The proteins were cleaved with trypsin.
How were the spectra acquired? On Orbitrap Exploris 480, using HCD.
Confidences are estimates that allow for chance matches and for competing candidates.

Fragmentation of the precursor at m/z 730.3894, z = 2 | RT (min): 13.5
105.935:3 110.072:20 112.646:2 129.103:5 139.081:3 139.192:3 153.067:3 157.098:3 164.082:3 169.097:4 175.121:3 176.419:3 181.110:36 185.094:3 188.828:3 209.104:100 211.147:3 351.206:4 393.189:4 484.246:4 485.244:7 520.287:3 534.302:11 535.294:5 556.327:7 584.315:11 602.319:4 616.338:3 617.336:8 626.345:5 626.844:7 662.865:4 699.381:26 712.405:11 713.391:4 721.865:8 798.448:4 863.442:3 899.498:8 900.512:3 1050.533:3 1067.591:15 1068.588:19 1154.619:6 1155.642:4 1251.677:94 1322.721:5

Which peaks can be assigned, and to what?
175.121 -> y1 +R, 602.319 -> y5, 699.381 -> y6 +P, 798.448 -> y7 +V, 899.498 -> y8 +T, 1067.591 -> y10 +PA, 534.302 -> y10(2+), 1154.619 -> y11 +S, 1251.677 -> y12 +P, 626.345 -> y12(2+), 1322.721 -> y13 +A, 209.104 -> b2 +HA, 393.189 -> b4 +PS, 485.244 -> y4-H2O, 584.315 -> y5-H2O, 617.336 -> y12-H2O(2+), 181.110 -> a2, 721.865 -> precursor-NH3(2+), 157.098 -> int PS-CO, 169.097 -> int AP, 185.094 -> int PS, 110.072 -> immonium H, 626.844 -> y12(2+) iso1, 1068.588 -> y10 iso1

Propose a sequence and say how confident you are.
HAPSPATVPVEQAR
Confidence: firm, 99%
Also possible: n/a